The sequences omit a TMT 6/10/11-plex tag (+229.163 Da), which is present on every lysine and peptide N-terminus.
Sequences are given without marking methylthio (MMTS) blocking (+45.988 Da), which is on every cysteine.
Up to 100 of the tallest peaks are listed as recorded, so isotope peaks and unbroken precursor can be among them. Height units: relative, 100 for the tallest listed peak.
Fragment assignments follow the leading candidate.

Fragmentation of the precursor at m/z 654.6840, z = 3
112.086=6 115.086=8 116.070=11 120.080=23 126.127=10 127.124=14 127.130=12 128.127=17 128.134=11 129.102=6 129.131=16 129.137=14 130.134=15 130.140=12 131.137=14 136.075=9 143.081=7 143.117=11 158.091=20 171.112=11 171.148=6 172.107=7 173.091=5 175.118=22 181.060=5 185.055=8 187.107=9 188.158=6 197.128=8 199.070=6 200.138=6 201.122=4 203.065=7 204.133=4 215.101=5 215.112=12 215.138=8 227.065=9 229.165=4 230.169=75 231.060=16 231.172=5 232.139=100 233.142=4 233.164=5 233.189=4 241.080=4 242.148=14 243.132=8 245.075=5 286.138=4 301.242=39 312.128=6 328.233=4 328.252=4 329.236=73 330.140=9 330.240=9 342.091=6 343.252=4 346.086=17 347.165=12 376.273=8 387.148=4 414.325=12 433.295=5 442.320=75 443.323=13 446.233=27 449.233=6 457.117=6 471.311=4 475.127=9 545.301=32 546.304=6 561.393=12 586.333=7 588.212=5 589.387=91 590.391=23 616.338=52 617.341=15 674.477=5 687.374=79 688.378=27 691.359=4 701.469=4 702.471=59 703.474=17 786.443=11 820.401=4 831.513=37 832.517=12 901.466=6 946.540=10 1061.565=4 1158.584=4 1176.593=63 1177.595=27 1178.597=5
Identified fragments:
y1 +R: 175.12
y2 +G: 232.14
y3 +D: 347.17
y4 +V: 446.23
y5 +V: 545.30
y6 +A: 616.34
y7 +A: 687.37
y8 +V: 786.44
y9 +D: 901.47
b1 +V: 329.24
b2 +I: 442.32
b3 +F: 589.39
b4 +L: 702.47
b5 +E: 831.51
b6 +D: 946.54
b7 +D: 1061.57
b8 +D: 1176.59
y1-NH3: 158.09
y2-NH3: 215.11
y3-NH3: 330.14
b8-H2O: 1158.58
a1: 301.24
a2: 414.33
a3: 561.39
a4: 674.48
int(AA-CO): 115.09
int(AA): 143.08
int(VA-CO): 143.12
int(VA): 171.11
int(DV-CO): 187.11
int(DD-CO): 203.07
int(DV): 215.10
int(LE-CO): 215.14
int(ED-H2O): 227.07
int(DD): 231.06
int(VAA): 242.15
int(LE): 243.13
int(ED): 245.08
int(DVA): 286.14
int(DDD): 346.09
int(EDDD): 475.13
immonium R-NH3: 112.09
immonium F: 120.08
intact tag: 230.17
reporter ion: 126.13
reporter ion: 127.12
reporter ion: 127.13
reporter ion: 128.13
reporter ion: 128.13
reporter ion: 129.13
reporter ion: 129.14
reporter ion: 130.13
reporter ion: 130.14
reporter ion: 131.14
intact tag 13C: 231.17
y2 13C: 233.14
b1 13C: 330.24
b2 13C: 443.32
y5 13C: 546.30
b3 13C: 590.39
y6 13C: 617.34
y7 13C: 688.38
b4 13C: 703.47
b5 13C: 832.52
b8 13C: 1177.60
b8 13C2: 1178.60
Possible peptides:
  VIFLEDDDVAAVVDGR | 0.99
Calculated mass: 1961.0309 Da | Mass error: -0.4 ppm | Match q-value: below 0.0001

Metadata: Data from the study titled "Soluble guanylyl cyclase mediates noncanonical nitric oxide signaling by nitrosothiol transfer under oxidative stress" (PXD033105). Organisms in this study: Mus musculus and Rattus norvegicus. The digesting enzyme was trypsin. Instrument | Q Exactive HF.